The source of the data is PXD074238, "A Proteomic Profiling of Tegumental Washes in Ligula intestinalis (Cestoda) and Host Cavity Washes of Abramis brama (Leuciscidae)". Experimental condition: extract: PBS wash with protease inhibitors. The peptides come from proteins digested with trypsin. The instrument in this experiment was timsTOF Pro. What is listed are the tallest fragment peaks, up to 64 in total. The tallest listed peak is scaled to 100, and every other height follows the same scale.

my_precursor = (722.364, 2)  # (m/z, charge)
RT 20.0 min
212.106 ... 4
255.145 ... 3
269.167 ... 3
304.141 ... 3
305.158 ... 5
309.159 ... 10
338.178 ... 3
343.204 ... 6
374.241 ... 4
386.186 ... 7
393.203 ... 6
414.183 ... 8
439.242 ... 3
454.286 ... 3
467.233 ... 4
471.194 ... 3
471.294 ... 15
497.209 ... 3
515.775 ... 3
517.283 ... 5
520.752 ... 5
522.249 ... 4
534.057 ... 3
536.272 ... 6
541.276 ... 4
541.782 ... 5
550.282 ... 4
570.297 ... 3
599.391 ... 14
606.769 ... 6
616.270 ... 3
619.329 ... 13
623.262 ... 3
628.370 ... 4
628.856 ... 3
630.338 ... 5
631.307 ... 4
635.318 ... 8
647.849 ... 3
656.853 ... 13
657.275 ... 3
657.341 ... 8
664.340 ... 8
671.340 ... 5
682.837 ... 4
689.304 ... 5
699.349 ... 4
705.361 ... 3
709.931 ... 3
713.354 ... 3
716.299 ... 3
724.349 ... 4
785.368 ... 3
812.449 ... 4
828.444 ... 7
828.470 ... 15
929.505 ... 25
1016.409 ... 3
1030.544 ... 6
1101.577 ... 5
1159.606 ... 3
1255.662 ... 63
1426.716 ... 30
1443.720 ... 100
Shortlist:
1. MGPGATTGGDKPNLK [high]
PTMs: none
Formula: C60H102N18O21S
Theoretical neutral mass: 1442.7188 Da
Matched intensity: 57%
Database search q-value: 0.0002
Precursor neutral mass: 1442.713 Da
Peak assignments:
374.241	y3
471.294	y4
599.391	y5
828.470	y8
929.505	y9
1030.544	y10
515.775	y10++
1101.577	y11
1255.662	y13
656.853	y14++
414.183	b5
616.270	b7
619.329	y13-H2O++
647.849	y14-H2O++
497.209	b6-H2O
386.186	a5
713.354	prec-H2O++
1443.720	prec